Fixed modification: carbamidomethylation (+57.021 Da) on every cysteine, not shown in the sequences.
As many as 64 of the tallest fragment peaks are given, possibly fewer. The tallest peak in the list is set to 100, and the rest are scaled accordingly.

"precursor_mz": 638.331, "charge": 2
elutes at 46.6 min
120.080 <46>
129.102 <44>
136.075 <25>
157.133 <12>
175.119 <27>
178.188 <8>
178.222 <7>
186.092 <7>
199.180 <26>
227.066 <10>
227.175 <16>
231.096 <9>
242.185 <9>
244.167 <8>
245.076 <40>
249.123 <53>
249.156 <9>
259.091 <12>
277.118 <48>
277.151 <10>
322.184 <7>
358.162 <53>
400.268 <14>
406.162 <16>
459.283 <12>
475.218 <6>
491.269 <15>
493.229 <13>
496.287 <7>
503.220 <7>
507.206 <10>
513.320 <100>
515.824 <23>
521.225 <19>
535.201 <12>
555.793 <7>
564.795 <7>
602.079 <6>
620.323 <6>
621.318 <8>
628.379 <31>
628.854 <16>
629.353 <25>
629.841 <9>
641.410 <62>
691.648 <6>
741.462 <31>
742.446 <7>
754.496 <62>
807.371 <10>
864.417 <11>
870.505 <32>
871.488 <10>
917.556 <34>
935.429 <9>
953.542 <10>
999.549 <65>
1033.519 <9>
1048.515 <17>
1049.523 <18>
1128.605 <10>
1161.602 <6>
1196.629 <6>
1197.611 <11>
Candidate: FEEELDIRPK (0.99)
Modified residues: none; Intensity explained: 39%; Bond coverage: 7 of 9; Source protein: Solute carrier family 12 member 4 (SLC12A4, Q9UP95); Taxon: Homo sapiens; Precursor neutral mass: 1274.647 Da; Cleavage: one end was not made by the enzyme; Order not shown by the fragments: D6-I7, P9-K10
Peak labels: y2 = 244.167 | y3 = 400.268 | y5 = 628.379 | y6 = 741.462 | y7 = 870.505 | y8 = 999.549 | y9 = 1128.605 | y9 2+ = 564.795 | b2 = 277.118 | b3 = 406.162 | b4 = 535.201 | y1-H2O = 129.102 | y8-H2O 2+ = 491.269 | y9-H2O 2+ = 555.793 | a2 = 249.123 | a4 = 507.206 | int ELD = 358.162 | imm. F = 120.080

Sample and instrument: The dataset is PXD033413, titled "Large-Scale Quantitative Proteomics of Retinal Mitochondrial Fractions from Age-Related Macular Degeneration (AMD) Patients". The sample was prepared from Homo sapiens. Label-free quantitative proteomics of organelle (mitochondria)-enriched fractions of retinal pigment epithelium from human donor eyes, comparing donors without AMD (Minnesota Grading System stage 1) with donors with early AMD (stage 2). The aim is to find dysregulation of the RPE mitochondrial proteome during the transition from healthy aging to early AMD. Experimental condition: material: retinal pigment epithelium, organelle-enriched fraction; clinical group: no AMD (Minnesota Grading System stage 1). Cleavage enzyme: trypsin. Measured on Orbitrap Fusion Lumos.